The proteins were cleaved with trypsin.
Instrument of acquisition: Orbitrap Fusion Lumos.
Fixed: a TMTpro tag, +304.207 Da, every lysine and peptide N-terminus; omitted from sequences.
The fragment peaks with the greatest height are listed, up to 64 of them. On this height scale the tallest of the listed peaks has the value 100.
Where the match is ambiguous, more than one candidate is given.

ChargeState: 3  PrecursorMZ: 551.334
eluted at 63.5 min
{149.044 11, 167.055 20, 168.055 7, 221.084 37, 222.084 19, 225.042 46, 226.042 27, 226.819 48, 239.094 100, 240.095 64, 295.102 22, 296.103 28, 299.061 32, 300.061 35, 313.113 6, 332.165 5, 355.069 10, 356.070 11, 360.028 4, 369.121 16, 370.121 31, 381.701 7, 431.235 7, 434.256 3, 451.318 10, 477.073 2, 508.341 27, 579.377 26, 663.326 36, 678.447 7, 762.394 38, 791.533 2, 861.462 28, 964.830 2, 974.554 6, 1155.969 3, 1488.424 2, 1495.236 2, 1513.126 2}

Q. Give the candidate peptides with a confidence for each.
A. ENDVVLVAGK
ID confidence: 0.99

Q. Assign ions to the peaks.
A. 762.39 b4; 663.33 b3; 861.46 b5; 508.34 y2; 579.38 y3; 451.32 y1; 678.45 y4; 974.55 b6; 434.26 b1; 791.53 y5

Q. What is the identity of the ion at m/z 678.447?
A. That peak, m/z 678.447, is y4: the last 4 residues (VAGK), charge 1+.

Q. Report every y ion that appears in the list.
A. y1, y2, y3, y4 and y5.

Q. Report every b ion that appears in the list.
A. b1, b3, b4, b5 and b6.